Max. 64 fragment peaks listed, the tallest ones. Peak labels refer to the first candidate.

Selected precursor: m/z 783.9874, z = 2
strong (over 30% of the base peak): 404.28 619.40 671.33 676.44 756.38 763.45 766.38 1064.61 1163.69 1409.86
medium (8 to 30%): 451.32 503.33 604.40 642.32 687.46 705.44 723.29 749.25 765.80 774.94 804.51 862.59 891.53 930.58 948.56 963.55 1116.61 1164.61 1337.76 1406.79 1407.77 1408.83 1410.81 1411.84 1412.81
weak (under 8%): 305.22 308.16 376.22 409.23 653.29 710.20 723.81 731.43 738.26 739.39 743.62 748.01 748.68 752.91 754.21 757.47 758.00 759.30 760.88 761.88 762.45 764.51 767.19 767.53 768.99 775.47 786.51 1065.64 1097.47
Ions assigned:
376.22  a1
404.28  b1
451.32  y1
503.33  b2
604.40  b3
619.40  y3
676.44  y4
687.46  b4-H2O
705.44  b4
763.45  y5
764.51  y5+i
774.94  parent-H2O²⁺
786.51  b5-H2O
804.51  b5
862.59  y6
891.53  b6
930.58  b7-H2O
948.56  b7
963.55  y7
1064.61  y8
1065.64  y8+i
1116.61  b9
1163.69  y9
1164.61  y9+i
Top candidate: [TMTpro]-VVTTVSGPAK[TMTpro] (prob. 99%)
Molecular formula: C58[13C]14H125N13[15N]4O20; Matched intensity: 52%; Bonds covered: 8 of 9; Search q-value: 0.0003; Protein: Bifunctional protein: zinc-containing alcohol dehydrogenase, quinone oxidoreductase (NADPH:quinone reductase), Similar to arginate lyase (KY5_7318, A0A291QLE4); Position in protein: 179-188; Residues whose order the peaks leave open: P8-A9

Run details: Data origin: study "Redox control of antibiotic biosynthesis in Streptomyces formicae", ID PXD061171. The sample originates from Streptomyces formicae. Sample details: material: whole-cell biomass; medium: SFM agar; time: 5 days growth. Proteins were digested with trypsin. Instrument: Orbitrap Eclipse, CID. Fragment m/z values are accurate only to about 0.5.